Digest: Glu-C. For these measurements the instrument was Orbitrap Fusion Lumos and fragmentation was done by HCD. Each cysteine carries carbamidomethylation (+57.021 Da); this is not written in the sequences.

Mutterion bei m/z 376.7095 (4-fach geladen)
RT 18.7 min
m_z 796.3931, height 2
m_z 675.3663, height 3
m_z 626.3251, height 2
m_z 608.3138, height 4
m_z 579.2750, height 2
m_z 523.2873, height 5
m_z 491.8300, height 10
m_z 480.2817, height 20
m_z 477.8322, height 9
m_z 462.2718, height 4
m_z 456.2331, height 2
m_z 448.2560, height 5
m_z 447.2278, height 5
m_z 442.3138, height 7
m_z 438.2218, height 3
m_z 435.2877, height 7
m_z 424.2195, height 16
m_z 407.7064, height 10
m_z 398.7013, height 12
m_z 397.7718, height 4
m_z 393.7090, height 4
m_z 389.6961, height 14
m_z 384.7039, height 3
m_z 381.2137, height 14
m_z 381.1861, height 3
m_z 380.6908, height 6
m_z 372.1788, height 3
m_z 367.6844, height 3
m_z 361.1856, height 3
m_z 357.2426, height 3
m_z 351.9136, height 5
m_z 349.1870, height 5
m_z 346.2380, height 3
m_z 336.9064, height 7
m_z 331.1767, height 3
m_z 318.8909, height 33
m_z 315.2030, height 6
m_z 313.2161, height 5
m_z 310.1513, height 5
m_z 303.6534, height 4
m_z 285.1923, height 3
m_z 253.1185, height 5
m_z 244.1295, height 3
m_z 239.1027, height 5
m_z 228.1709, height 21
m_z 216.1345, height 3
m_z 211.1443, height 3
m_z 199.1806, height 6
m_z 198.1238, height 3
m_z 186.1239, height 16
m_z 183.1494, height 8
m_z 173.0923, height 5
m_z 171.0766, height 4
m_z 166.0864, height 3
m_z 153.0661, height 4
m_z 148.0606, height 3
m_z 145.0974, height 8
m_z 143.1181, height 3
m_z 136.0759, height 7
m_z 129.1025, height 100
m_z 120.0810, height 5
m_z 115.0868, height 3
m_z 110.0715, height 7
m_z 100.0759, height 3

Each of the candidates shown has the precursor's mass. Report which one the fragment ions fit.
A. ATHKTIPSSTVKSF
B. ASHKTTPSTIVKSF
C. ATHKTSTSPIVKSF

It's C: ATHKTSTSPIVKSF. Matches (b and y ions) = 6 for A, 6 for B and 9 for C.

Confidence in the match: 99%
Annotated peaks:
110.0715 immonium H
120.0810 immonium F
145.0974 a2
166.0864 y1
173.0923 b2
253.1185 y2
310.1513 b3
315.2030 internal-VKS
381.2137 y3
398.7013 b8-H2O++
407.7064 b8++
447.2278 b9-H2O++
456.2331 b9++
462.2718 y4-H2O
480.2817 y4
608.3138 b6-H2O
626.3251 b6
796.3931 b8-H2O